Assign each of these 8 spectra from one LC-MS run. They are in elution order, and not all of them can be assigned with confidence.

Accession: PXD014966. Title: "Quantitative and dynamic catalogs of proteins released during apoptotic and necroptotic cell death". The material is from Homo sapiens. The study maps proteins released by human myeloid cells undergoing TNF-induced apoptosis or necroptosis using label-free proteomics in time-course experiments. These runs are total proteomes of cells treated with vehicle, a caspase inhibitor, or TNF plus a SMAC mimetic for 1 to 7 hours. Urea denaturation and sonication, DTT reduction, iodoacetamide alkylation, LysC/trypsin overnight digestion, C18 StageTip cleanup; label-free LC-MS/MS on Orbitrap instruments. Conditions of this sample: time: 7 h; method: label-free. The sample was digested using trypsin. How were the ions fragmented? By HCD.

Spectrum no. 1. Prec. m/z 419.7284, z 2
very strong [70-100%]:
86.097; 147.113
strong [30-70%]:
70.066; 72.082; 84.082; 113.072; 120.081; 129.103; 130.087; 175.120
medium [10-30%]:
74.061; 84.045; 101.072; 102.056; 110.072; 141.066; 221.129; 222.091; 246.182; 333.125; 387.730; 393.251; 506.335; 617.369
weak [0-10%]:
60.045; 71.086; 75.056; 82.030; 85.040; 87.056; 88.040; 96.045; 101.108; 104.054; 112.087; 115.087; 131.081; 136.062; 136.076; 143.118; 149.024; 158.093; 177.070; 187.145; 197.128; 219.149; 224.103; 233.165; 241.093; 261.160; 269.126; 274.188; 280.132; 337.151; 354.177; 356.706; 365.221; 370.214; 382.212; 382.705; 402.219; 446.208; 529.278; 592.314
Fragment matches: 72.082 imm(V), 84.045 imm(Q-NH3), 84.082 imm(K-NH3), 86.097 imm(L/I), 101.072 imm(Q), 101.108 imm(K), 104.054 imm(M), 120.081 imm(F), 129.103 y1-H2O, 130.087 y1-NH3, 141.066 b2-CH4SO, 147.113 y1, 177.070 a2, 233.165 int. IF-CO, 246.182 y2, 261.160 int. IF, 269.126 b3-CH4SO, 333.125 b3, 382.212 b4-CH4SO, 382.705 y6-NH3++, 387.730 p-CH4SO++, 393.251 y3, 446.208 b4, 506.335 y4, 529.278 b5-CH4SO, 617.369 y5-NH3
Top candidate: GM(+15.99)QIFVK
Assignment confidence: good
PTMs: oxidation on M2

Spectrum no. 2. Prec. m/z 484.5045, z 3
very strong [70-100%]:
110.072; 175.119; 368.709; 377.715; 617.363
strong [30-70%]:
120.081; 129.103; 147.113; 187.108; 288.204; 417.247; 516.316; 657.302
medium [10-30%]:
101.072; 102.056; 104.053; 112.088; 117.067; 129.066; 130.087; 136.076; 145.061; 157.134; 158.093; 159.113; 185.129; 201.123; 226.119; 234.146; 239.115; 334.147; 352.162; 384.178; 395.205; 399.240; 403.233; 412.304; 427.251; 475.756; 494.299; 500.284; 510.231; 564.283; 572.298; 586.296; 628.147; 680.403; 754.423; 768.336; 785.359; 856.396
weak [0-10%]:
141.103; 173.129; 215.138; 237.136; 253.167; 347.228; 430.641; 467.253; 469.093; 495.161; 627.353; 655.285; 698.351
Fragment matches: 102.056 imm(E), 104.053 imm(M), 112.088 imm(R-NH3), 117.067 a2, 145.061 b2, 158.093 y1-NH3, 175.119 y1, 226.119 b3-H2O, 288.204 y2, 399.240 y3-H2O, 417.247 y3, 500.284 y4-CH4SO, 564.283 y4, 628.147 b6
Top candidate: GSVSDEEMM(+15.99)ELR with an iron(III) ion in place of three protons (+52.911 Da) (unlocalised)
Assignment confidence: good

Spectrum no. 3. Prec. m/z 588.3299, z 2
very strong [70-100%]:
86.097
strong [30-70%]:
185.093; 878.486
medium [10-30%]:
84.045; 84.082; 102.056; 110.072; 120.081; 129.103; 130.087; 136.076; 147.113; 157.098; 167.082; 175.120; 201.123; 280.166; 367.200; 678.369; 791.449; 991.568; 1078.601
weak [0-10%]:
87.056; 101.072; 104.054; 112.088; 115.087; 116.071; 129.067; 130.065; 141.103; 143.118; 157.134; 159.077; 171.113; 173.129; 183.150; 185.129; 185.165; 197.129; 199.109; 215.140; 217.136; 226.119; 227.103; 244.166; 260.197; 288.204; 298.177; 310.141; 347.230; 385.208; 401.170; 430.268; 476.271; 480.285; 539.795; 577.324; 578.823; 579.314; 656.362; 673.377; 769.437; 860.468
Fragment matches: 84.045 imm(E-H2O), 84.082 imm(K-NH3), 86.097 imm(L/I), 102.056 imm(E), 129.103 y1-H2O, 130.087 y1-NH3, 147.113 y1, 157.098 a2, 167.082 b2-H2O, 173.129 int. SI-CO, 185.093 b2, 197.129 int. IT-H2O, 201.123 int. SI, 215.140 int. IT, 260.197 y2, 280.166 b3-H2O, 298.177 b3, 347.230 y3, 367.200 b4-H2O, 385.208 b4, 476.271 y4, 480.285 b5-H2O, 577.324 y5, 678.369 y6, 791.449 y7, 860.468 y8-H2O, 878.486 y8, 991.568 y9, 1078.601 y10
Top candidate: PSISITTESLK
Assignment confidence: firm
PTMs: none

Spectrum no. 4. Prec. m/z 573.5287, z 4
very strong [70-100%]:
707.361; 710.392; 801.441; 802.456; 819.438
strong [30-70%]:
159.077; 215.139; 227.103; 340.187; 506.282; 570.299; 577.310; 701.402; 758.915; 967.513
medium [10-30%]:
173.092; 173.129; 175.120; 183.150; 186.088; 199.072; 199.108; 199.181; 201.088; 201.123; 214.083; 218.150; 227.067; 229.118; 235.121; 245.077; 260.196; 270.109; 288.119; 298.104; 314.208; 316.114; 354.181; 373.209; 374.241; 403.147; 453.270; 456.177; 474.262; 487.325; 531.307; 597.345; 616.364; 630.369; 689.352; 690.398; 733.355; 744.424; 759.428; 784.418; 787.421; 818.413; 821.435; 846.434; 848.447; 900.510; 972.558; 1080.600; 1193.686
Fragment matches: 159.077 b2, 201.123 y2-NH3, 218.150 y2, 270.109 b3-H2O, 288.119 b3, 298.104 int. AED-H2O, 316.114 int. AED, 340.187 int. PEL, 354.181 y7++, 374.241 int. LLF, 403.147 b4, 453.270 int. PELL, 456.177 b5-H2O, 506.282 y14+++, 570.299 y6, 597.345 y11++, 689.352 y7-H2O, 707.361 y7, 710.392 y13++, 758.915 y14++, 787.421 y15++, 967.513 y9, 1080.600 y10, 1193.686 y11
Top candidate: SAEDAEDGPPELLFIHGGHTAK
Assignment confidence: firm
PTMs: none

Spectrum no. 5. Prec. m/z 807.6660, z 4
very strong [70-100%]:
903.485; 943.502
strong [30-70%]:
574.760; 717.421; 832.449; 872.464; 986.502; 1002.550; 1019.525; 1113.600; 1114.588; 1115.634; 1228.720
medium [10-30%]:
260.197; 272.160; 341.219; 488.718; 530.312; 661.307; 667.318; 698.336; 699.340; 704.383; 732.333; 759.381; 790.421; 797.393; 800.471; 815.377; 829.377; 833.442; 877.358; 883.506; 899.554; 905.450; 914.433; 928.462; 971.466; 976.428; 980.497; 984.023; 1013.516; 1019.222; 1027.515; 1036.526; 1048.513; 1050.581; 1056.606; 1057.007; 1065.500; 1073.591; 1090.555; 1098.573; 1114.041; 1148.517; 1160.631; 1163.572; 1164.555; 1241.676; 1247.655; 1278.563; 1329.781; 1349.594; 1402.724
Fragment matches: 260.197 y2, 272.160 b3, 341.219 int. NLL, 574.760 b10++, 667.318 b18+++, 717.421 y6, 732.333 b13++, 832.449 y7, 903.485 y8, 914.433 b25+++, 984.023 y18++, 1002.550 y9, 1048.513 b19-NH3++, 1057.007 b19++, 1115.634 y10, 1148.517 b10, 1228.720 y11, 1329.781 y12
Top candidate: TAVID(-18.01)HHNYDISDLGQHTLIVADTENLLK
Assignment confidence: speculative
Other contenders: TAVIDHHNYD(-18.01)ISDLGQHTLIVADTENLLK - speculative
The fragments leave the site open.

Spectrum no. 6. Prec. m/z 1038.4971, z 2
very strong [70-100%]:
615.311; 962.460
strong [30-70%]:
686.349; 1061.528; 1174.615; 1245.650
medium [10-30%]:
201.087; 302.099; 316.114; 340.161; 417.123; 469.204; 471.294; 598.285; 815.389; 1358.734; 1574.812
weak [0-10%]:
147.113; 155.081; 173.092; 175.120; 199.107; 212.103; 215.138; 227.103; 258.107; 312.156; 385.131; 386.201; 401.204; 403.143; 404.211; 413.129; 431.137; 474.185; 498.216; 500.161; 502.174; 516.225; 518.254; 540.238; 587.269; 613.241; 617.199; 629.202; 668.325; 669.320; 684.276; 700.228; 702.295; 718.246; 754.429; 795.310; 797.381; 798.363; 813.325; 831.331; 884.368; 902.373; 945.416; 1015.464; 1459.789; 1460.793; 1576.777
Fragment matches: 147.113 y1, 173.092 a2, 201.087 b2, 212.103 int. PN, 215.138 int. TL, 258.107 int. QE, 302.099 int. DN(+0.98)A, 316.114 b3, 340.161 int. PNQ, 386.201 y3-H2O, 401.204 int. ADTL, 404.211 y3, 413.129 b4-H2O, 417.123 int. DN(+0.98)AD, 431.137 b4, 469.204 int. PNQE, 474.185 a5, 502.174 b5, 518.254 y4, 598.285 y5-NH3, 615.311 y5, 617.199 b6, 669.320 y6-NH3, 686.349 y6, 718.246 b7, 797.381 y7-H2O, 798.363 y7-NH3, 813.325 b8-H2O, 815.389 y7, 831.331 b8, 884.368 b9-H2O, 902.373 b9, 962.460 y8, 1015.464 b10, 1061.528 y9, 1174.615 y10, 1245.650 y11, 1358.734 y12, 1459.789 y13, 1460.793 y13 isotope, 1574.812 y14
Top candidate: AEDN(+0.98)ADTLALVFEAPNQEK
Assignment confidence: firm
PTMs: deamidation on N4

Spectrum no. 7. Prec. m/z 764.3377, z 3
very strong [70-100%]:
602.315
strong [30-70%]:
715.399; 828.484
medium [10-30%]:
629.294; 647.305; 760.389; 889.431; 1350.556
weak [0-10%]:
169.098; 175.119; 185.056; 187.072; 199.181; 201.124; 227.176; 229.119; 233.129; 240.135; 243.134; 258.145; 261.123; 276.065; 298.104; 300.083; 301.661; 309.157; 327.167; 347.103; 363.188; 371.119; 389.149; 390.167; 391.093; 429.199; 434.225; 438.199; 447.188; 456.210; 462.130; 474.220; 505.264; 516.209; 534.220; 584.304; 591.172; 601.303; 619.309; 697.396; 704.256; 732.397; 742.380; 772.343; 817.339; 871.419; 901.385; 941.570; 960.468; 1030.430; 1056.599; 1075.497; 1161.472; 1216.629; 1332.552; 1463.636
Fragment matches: 175.119 y1, 772.343 y6, 901.385 y7, 1030.430 y8, 1161.472 y9
Top candidate: PSQFEEDLALMEEMEAEHR
Assignment confidence: fair

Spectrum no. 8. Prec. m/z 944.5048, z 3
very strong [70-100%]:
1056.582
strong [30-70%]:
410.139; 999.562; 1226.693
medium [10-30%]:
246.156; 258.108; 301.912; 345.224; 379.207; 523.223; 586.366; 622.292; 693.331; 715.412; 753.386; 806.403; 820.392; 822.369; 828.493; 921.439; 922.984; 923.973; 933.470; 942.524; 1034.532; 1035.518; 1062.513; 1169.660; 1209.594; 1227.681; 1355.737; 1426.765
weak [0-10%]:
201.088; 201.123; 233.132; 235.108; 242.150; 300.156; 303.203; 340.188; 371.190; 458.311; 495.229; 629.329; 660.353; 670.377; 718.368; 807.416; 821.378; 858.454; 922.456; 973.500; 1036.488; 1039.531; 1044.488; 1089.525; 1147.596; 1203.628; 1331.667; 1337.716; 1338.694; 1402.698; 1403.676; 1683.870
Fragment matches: 201.088 int. AE, 201.123 int. LS, 235.108 a2, 242.150 int. QL, 246.156 y2, 258.108 int. EQ, 300.156 int. ALD, 345.224 y3, 371.190 int. IEQ, 410.139 b3, 458.311 y4, 495.229 a4, 523.223 b4, 586.366 y5, 622.292 b5, 629.329 b6-CH4SO, 693.331 b6, 715.412 y6, 806.403 b7, 828.493 y7, 921.439 b8, 942.524 y8, 999.562 y9, 1034.532 b9, 1056.582 y10, 1147.596 b10, 1169.660 y11, 1226.693 y12, 1337.716 y13-H2O, 1338.694 y13-NH3, 1355.737 y13, 1426.765 y14
Top candidate: DFM(+15.99)IVALDLLSGLAEGLGGNIEQLVAR via the M+1 peak
Assignment confidence: firm
PTMs: oxidation on M3